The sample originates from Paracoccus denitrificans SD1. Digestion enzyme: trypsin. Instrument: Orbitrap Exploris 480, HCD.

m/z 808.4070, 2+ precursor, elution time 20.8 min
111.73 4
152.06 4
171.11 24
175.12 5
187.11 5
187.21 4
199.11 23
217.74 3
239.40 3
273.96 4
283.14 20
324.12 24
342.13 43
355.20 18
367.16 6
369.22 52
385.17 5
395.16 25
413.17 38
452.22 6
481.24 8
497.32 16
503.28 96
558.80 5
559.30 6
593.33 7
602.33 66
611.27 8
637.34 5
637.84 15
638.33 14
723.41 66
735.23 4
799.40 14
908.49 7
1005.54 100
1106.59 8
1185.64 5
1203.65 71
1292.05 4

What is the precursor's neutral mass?
First m/z − 1.00728, then × 2: 1614.799 Da.

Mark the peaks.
[(175.12, "y(1) +R"), (369.22, "y(3) +PP"), (497.32, "y(4) +K"), (723.41, "y(6) +PE"), (908.49, "y(8) +GQ"), (1005.54, "y(9) +P"), (503.28, "y(9)++"), (1106.59, "y(10) +T"), (1203.65, "y(11) +P"), (602.33, "y(11)++"), (637.84, "y(12)++ +A"), (342.13, "b(3) +(pyro)-QET"), (413.17, "b(4) +A"), (611.27, "b(6) +PT"), (1185.64, "y(11)-H2O"), (324.12, "b(3)-H2O"), (395.16, "b(4)-H2O"), (385.17, "a(4)"), (799.40, "prec-H2O++"), (171.11, "internal PT-CO"), (199.11, "internal PT"), (283.14, "internal PGQ"), (355.20, "internal PEK"), (481.24, "internal PTPGQ")]

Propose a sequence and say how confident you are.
{"(pyro)-QETAPTPGQPEKPPR": "99%"}